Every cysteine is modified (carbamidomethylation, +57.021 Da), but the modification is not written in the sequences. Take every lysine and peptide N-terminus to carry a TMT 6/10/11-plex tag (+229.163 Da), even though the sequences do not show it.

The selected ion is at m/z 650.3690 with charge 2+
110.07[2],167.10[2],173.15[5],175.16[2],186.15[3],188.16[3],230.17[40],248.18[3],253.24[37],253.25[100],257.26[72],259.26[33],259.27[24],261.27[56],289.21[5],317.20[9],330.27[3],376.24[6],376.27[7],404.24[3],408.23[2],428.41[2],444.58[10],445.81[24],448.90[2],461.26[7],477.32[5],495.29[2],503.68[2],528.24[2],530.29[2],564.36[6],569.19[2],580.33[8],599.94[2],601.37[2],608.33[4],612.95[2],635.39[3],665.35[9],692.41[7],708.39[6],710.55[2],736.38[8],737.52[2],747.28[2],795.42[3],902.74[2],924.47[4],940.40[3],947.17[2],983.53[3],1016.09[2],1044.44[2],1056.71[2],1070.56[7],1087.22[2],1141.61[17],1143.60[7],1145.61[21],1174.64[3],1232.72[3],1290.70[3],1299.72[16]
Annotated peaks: y1 +K 376.27; y2 +T 477.32; y3 +S 564.36; y4 +A 635.39; y5 +G 692.41; y8 +SGF 983.53; b1 +S 317.20; b2 +S 404.24; b3 +G 461.26; b4 +F 608.33; b5 +G 665.35; b6 +A 736.38; b8 +ST 924.47; a1 289.21; a2 376.24; a4 580.33; a6 708.39; tag ion 230.17
First choice: SSGFGASTK
Match confidence: 90%
Mods: only the fixed ones; Chemical formula: C51[13C]8H96N12[15N]2O18; Matched intensity: 22%; Bond coverage: 8 of 8; Protein's organism: Mytilus galloprovincialis

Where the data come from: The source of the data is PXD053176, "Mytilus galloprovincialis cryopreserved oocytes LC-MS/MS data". The sample was sourced from Mytilus galloprovincialis. The sample: material: oocytes; multiplexed conditions: seawater control, DMSO 1.5 M, ethylene glycol 1.5 M, each cryoprotectant with flash freezing or monitored slow freezing; fraction: 6. Digestion was done with trypsin. MS instrument: LTQ Orbitrap Elite.